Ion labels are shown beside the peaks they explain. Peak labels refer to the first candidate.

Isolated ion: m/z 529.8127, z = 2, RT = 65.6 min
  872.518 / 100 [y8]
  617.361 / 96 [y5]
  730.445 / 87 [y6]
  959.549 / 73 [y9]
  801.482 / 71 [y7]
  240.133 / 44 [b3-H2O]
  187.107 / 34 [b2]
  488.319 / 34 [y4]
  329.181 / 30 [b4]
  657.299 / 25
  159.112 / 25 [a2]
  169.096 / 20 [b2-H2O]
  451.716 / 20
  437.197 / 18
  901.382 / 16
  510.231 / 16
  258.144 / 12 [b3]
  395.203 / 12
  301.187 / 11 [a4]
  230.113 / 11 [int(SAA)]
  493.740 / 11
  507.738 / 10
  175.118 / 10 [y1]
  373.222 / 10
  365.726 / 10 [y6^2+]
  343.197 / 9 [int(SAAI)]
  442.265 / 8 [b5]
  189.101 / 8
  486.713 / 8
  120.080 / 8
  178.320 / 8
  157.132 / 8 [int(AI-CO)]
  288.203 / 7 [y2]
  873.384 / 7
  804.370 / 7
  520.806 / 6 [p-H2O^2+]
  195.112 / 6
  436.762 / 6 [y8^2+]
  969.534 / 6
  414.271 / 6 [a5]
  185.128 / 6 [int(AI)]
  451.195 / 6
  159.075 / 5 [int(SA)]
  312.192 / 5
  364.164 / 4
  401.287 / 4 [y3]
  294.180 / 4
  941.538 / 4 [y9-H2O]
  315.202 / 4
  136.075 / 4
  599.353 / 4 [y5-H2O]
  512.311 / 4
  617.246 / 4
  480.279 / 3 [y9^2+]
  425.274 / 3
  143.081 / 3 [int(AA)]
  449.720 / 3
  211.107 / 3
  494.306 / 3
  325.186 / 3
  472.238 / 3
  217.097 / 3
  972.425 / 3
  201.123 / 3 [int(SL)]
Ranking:
1. VSAAIESLLR | very strong, 99%
Mods: none | Elemental formula: C46H83N13O15 | Calculated monoisotopic mass: 1057.6132 Da | Precursor mass error: -2.2 ppm | Cleavages seen: 9 of 9 | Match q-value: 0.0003 | Neutral mass: 1057.611 Da

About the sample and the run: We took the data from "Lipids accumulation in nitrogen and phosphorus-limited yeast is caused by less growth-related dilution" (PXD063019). Organisms in this study: Yarrowia lipolytica and Rhodotorula toruloides. The sample: strain: IFO0880; material: cells; method: label-free data-dependent acquisition, Orbitrap Fusion Lumos. Protein cleavage by trypsin. Dissociation method: HCD.